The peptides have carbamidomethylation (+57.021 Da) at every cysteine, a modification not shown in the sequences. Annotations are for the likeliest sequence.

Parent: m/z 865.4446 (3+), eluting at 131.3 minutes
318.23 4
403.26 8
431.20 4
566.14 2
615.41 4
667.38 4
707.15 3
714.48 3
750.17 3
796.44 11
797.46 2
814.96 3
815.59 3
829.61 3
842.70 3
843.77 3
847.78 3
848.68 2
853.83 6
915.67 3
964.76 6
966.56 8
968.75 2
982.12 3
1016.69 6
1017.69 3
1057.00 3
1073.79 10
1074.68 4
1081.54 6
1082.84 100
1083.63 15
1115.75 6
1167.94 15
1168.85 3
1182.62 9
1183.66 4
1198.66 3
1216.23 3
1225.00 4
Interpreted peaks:
667.38 → y6
796.44 → y7
966.56 → y9
1081.54 → y10
1182.62 → y11
968.75 → y18^2+
1082.84 → y20^2+
1167.94 → y22^2+
318.23 → b3
431.20 → b4
829.61 → b8
707.15 → b13^2+
814.96 → b15^2+
964.76 → b18^2+
1073.79 → y20-H2O^2+
797.46 → y7 M+1
1183.66 → y11 M+1
Peptide call: LFGIPMGIKDNIITN[+0.9840]GLETTCASK (confidence 98%)
Elemental formula: C113H188N28O37S2 | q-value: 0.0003 | Source protein: Glutamyl-tRNA(Gln) amidotransferase subunit A (gatA, A6QIC8) | Residues: 71-94

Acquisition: The analysed material came from Staphylococcus aureus subsp. aureus str. Newman. Sample details: strain: Newman; material: cells; medium: chemically defined medium without methionine; treatment: methionine addition after methionine deprivation; dose: 10 mM methionine; time: 240 min after methionine addition; method: Orbitrap Elite, label-free. The proteins had been digested by trypsin. Note that fragmentation was by CID. The fragment scans are low resolution (about ±0.5 m/z).